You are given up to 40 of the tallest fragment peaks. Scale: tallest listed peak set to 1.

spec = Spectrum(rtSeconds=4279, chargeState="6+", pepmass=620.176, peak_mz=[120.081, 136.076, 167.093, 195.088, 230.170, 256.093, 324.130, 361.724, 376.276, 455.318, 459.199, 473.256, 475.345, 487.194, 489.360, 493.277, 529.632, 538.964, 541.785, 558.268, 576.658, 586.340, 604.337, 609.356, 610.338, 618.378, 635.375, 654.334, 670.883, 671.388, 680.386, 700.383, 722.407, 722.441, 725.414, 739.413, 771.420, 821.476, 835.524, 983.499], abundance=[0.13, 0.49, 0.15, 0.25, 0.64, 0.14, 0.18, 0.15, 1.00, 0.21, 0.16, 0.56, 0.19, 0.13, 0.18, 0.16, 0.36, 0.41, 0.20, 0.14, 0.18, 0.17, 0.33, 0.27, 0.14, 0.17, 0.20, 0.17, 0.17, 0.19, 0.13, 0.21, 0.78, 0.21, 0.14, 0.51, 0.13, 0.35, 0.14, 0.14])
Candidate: [+229.1629]-GADINAPDK[+229.1629]HHITPLLSAVYEGHVSC[+57.0215]VK[+229.1629] - almost certain
Modifications: a TMT 6/10/11-plex tag on the N-terminus, a TMT 6/10/11-plex tag on K9, carbamidomethylation on C26 and a TMT 6/10/11-plex tag on K28
Calculated monoisotopic mass: 3715.0124 Da
Share of listed intensity explained: 72%
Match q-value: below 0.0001
Protein match: Myotrophin (Mtpn, P62774)
Observed mass: 3715.012 Da
Order not fixed by the main ion series: G1-D3, P7-D8, P14-L15, L16-V19, Y20-H23
Matched peaks: 376.276 (y1) | 475.345 (y2) | 635.375 (y3) | 722.407 (y4) | 821.476 (y5) | 654.334 (y9++) | 473.256 (b3) | 586.340 (b4) | 700.383 (b5) | 771.420 (b6) | 983.499 (b8) | 670.883 (b9++) | 739.413 (b10++) | 493.277 (b10+++) | 538.964 (b11+++) | 576.658 (b12+++) | 610.338 (b13+++) | 680.386 (b15+++) | 167.093 (int GH-CO) | 195.088 (int GH) | 324.130 (int EGH) | 487.194 (int YEGH) | 136.076 (imm. Y) | 230.170 (tag ion) | 671.388 (b9++ iso1)

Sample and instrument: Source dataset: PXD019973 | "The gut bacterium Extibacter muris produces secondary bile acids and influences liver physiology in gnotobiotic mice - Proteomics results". Taxonomy: Mus musculus. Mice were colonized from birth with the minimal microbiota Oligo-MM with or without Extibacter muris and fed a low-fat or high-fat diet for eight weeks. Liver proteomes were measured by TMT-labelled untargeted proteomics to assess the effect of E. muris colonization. Experimental condition: material: liver. The proteins were cleaved with trypsin. Measured on Q Exactive HF.